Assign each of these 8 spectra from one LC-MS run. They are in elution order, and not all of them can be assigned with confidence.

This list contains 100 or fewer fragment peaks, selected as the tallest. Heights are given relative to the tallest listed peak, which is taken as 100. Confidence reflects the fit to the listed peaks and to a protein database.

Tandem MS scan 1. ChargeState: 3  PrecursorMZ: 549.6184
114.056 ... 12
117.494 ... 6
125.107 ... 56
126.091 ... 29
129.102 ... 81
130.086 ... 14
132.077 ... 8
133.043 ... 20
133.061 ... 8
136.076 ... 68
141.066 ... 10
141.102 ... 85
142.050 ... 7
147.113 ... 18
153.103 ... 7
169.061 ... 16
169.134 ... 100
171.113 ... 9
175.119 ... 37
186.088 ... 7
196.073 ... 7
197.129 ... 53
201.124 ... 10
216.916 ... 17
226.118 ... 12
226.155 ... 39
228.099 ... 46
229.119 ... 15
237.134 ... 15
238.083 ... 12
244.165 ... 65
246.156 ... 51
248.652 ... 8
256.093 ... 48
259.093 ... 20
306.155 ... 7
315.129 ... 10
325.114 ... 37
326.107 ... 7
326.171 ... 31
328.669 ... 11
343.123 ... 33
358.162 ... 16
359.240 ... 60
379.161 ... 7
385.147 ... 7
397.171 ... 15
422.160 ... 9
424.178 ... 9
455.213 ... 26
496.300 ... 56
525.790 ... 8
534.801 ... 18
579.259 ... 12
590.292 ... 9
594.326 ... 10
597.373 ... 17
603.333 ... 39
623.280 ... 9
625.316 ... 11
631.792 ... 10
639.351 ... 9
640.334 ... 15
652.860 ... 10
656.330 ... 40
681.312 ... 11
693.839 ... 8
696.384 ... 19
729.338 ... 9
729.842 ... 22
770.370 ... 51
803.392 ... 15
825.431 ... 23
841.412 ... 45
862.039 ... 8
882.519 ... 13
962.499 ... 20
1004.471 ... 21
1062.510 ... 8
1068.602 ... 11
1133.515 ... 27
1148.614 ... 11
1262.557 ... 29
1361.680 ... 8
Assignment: [Delta:H(2)C(2)]-DNSVHWERPQKPK
Certainty: probable
Share of listed intensity explained: 31%
Protein's organism: Homo sapiens
Labelled peaks:
147.113,y1
244.165,y2
597.373,y5
882.519,y7
1068.602,y8
534.801,y8++
603.333,y9++
652.860,y10++
696.384,y11++
142.050,b1
256.093,b2
343.123,b3
579.259,b5
129.102,y1-H2O
130.086,y1-NH3
226.155,y2-H2O
525.790,y8-H2O++
594.326,y9-H2O++
238.083,b2-H2O
325.114,b3-H2O
424.178,b4-H2O
693.839,b11-NH3++
114.056,a1
228.099,a2
315.129,a3

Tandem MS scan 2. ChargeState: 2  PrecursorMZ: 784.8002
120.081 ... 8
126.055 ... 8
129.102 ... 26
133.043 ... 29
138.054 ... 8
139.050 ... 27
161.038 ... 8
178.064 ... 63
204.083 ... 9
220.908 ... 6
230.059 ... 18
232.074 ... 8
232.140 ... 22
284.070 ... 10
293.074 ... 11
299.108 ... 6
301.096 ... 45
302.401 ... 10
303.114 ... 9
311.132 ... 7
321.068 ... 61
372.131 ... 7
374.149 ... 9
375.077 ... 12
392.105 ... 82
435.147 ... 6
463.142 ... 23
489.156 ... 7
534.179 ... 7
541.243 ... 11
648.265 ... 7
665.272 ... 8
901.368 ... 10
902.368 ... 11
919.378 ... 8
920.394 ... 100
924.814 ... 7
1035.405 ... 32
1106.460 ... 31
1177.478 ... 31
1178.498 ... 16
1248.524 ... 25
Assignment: C[Carbamidomethyl]C[Carbamidomethyl]AAADPH[Oxidation]EC[Carbamidomethyl]YAK
Certainty: possible
Other candidates: C[Carbamidomethyl]C[Carbamidomethyl]AAADP[Oxidation]HEC[Carbamidomethyl]YAK, unlikely
The fragments leave the site open.
Labelled peaks (best match):
541.243,y4
920.394,y7
1106.460,y9
1248.524,y11
321.068,b2
392.105,b3
463.142,b4
534.179,b5
129.102,y1-H2O
133.043,a1
293.074,a2
435.147,a4
232.074,int C[Carbamidomethyl]A
303.114,int C[Carbamidomethyl]AA
374.149,int C[Carbamidomethyl]AAA

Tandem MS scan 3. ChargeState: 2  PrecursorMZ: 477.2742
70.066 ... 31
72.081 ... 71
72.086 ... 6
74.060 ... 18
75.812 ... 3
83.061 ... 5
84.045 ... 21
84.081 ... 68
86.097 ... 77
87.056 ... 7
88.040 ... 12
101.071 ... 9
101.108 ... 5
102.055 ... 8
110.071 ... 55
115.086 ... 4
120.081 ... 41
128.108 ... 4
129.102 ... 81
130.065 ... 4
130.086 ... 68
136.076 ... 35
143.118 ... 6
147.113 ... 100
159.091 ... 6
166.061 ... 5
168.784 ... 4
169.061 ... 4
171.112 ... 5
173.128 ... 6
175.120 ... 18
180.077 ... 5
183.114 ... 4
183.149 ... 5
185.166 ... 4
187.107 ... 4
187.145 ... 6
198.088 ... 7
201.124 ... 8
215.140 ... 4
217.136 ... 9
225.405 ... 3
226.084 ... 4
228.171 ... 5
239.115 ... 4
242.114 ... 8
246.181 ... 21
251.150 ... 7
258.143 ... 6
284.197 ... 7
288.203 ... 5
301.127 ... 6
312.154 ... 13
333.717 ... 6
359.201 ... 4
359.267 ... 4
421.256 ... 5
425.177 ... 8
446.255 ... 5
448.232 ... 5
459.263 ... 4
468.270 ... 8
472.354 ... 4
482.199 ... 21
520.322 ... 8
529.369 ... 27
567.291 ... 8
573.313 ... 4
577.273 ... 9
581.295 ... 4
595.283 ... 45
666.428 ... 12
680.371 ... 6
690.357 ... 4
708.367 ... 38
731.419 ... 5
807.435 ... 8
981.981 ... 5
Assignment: [Formyl]-TGTHGLLVK
Certainty: likely
Other candidates: TGT[Formyl]HGLLVK, unlikely; T[Formyl]GTHGLLVK, unlikely
The fragments leave the site open.
Protein's organism: Homo sapiens
Labelled peaks (best match):
147.113,y1
246.181,y2
359.267,y3
472.354,y4
529.369,y5
666.428,y6
333.717,y6++
425.177,b4
482.199,b5
595.283,b6
708.367,b7
807.435,b8
129.102,y1-H2O
130.086,y1-NH3
228.171,y2-H2O
169.061,b2-H2O
577.273,b6-H2O
690.357,b7-H2O
102.055,a1
567.291,a6
680.371,a7
468.270,precursor-H2O++
143.118,int GL-CO
171.112,int GL
239.115,int TH
284.197,int GLL
421.256,int HGLL
72.081,immonium V
74.060,immonium T
84.081,immonium K-NH3
86.097,immonium L/I
101.108,immonium K
110.071,immonium H

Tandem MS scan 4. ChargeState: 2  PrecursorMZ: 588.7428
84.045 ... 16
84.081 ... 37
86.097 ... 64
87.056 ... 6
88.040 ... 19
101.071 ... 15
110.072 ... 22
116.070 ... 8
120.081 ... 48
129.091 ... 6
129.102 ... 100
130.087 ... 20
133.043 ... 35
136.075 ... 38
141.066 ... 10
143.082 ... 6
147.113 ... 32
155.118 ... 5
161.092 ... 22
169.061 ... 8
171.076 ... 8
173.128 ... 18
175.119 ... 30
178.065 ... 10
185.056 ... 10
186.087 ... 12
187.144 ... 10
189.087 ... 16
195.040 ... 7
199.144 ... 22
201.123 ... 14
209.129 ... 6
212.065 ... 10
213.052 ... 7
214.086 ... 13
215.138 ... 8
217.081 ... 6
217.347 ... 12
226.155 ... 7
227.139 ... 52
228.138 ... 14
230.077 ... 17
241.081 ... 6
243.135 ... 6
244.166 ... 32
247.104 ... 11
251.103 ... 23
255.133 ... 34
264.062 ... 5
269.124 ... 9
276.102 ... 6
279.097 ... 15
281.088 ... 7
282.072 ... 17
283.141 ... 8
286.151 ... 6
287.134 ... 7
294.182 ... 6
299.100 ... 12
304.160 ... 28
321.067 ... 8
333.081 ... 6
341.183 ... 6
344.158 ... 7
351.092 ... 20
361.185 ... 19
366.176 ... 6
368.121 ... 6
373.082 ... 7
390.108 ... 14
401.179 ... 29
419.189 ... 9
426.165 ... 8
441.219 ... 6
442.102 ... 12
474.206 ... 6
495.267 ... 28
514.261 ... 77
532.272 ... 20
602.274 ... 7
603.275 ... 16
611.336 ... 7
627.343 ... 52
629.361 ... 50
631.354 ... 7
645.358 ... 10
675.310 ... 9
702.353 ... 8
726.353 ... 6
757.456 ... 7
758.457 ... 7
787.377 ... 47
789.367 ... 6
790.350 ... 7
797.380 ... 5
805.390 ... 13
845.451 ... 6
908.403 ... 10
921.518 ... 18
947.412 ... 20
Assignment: not identified

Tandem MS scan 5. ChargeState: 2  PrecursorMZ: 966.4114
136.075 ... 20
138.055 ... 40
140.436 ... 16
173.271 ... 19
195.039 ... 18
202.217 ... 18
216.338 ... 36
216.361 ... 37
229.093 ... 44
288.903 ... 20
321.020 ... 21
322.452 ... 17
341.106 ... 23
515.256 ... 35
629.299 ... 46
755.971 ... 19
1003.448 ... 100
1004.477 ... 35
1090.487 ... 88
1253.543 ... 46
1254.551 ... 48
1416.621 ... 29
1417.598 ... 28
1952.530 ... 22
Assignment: NNEGTYYSPNYNPQS[Formyl]R
Certainty: unlikely
Labelled peaks:
515.256,y4
629.299,y5
1003.448,y8
1090.487,y9
1253.543,y10
1416.621,y11
229.093,b2
341.106,b3-NH3
136.075,immonium Y
1254.551,y10 13C

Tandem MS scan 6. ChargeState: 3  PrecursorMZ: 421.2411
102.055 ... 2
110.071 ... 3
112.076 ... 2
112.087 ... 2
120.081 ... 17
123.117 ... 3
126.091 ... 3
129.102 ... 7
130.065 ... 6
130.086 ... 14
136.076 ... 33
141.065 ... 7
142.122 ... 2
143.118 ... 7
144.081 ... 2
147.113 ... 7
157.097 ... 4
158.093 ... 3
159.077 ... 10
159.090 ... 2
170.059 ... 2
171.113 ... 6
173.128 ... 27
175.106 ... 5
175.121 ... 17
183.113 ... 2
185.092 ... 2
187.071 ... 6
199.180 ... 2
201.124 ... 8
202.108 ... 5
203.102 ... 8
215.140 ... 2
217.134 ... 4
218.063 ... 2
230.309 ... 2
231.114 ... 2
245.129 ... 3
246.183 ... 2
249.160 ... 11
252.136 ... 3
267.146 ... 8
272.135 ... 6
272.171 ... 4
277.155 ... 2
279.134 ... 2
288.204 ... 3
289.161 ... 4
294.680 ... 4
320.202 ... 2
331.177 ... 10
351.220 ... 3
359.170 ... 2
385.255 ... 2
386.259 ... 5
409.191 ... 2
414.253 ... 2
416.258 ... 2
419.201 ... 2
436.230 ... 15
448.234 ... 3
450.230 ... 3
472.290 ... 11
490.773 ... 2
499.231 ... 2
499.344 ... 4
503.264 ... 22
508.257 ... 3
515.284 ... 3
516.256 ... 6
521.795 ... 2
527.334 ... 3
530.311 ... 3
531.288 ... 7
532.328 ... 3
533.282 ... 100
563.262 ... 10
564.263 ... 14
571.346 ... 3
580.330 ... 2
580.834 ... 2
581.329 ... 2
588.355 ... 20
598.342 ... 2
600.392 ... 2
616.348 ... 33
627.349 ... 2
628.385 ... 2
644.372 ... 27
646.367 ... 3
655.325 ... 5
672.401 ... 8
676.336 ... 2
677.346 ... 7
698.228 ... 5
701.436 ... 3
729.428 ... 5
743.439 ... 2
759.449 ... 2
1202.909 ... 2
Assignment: AMTIAKLKT[Dehydrated]M[Oxidation]R
Certainty: unlikely
Labelled peaks:
175.121,y1
203.102,y3++
533.282,y4
267.146,y4++
646.367,y5
530.311,y9++
616.348,b6
729.428,b7
158.093,y1-NH3
515.284,y4-H2O
516.256,y4-NH3
414.253,y7-H2O++
598.342,b6-H2O
588.355,a6
701.436,a7
112.087,immonium R-NH3

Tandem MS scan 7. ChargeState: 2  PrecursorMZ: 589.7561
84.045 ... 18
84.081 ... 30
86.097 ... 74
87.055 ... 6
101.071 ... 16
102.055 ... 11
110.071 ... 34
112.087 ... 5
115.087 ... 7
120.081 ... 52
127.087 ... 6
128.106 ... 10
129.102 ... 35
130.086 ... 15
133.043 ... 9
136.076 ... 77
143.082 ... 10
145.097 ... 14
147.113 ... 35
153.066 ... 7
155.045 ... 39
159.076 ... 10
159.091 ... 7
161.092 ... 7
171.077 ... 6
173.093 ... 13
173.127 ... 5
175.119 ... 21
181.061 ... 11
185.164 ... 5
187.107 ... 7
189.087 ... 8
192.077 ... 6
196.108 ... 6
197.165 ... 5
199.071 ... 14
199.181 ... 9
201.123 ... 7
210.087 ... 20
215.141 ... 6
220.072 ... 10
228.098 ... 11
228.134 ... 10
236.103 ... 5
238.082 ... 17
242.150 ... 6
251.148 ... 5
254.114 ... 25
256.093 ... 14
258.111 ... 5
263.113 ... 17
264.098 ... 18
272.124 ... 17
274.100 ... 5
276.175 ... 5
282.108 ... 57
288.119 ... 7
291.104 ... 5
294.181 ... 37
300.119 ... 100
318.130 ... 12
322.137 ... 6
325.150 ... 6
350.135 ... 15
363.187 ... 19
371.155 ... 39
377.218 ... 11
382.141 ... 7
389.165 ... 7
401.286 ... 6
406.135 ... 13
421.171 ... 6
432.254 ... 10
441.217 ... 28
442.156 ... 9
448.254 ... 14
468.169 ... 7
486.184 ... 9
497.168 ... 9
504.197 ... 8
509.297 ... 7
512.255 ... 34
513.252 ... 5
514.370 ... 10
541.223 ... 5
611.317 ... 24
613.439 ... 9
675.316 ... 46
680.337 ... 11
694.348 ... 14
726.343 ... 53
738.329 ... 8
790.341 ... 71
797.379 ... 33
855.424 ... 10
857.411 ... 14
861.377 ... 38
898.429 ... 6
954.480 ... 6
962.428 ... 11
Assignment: [Formyl]-TSTADYAM[Oxidation]FK
Certainty: probable
Share of listed intensity explained: 53%
Protein's organism: Homo sapiens
Labelled peaks:
147.113,y1
294.181,y2
441.217,y3
512.255,y4
675.316,y5
790.341,y6
861.377,y7
962.428,y8
318.130,b3
389.165,b4
504.197,b5
129.102,y1-H2O
130.086,y1-NH3
377.218,y3-CH4SO
448.254,y4-CH4SO
611.317,y5-CH4SO
726.343,y6-CH4SO
797.379,y7-CH4SO
898.429,y8-CH4SO
199.071,b2-H2O
300.119,b3-H2O
371.155,b4-H2O
486.184,b5-H2O
102.055,a1
189.087,a2
288.119,int TAD
350.135,int ADY
382.141,int YAM[Oxidation]
421.171,int ADYA
497.168,int DYAM[Oxidation]
84.081,immonium K-NH3
120.081,immonium F
136.076,immonium Y

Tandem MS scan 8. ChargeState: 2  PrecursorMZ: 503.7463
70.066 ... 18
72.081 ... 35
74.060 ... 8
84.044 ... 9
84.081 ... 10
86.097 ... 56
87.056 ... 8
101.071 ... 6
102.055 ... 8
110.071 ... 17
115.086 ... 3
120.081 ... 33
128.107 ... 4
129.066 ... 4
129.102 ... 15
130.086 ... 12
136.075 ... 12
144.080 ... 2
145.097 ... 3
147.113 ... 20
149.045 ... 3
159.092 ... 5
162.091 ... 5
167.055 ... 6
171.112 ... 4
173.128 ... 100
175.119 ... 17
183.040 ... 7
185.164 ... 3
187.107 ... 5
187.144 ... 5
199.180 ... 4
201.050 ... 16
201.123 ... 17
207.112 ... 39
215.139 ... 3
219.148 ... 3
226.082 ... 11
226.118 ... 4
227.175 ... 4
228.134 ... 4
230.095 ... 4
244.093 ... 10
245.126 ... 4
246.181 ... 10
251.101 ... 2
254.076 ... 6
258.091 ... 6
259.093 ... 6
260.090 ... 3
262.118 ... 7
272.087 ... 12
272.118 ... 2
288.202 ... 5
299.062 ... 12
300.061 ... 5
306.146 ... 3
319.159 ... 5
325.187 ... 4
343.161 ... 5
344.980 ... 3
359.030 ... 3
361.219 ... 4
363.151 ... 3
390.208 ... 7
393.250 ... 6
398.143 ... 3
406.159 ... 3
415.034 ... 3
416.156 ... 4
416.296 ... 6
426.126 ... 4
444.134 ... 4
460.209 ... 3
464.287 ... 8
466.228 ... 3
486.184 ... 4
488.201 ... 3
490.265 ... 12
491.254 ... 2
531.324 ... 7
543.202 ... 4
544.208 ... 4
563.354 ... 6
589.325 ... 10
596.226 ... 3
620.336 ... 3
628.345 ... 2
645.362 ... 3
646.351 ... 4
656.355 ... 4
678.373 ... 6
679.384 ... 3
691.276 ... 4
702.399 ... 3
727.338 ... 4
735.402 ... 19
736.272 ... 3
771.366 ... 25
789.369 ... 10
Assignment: [Formyl]-DGAGDVAFVK
Certainty: possible
Labelled peaks:
147.113,y1
246.181,y2
393.250,y3
464.287,y4
563.354,y5
678.373,y6
735.402,y7
201.050,b2
272.087,b3
444.134,b5
543.202,b6
129.102,y1-H2O
130.086,y1-NH3
183.040,b2-H2O
254.076,b3-H2O
426.126,b5-H2O
596.226,b7-H2O
244.093,a3
343.161,int AGDV
72.081,immonium V
84.081,immonium K-NH3
120.081,immonium F

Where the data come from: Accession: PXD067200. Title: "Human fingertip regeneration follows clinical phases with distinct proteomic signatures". The sample was sourced from Homo sapiens. Conditions of this sample: material: wound fluid; clinical group: fingertip amputation wound; treatment: silicone finger cap. The protease used was trypsin. The spectra were recorded on Q Exactive HF.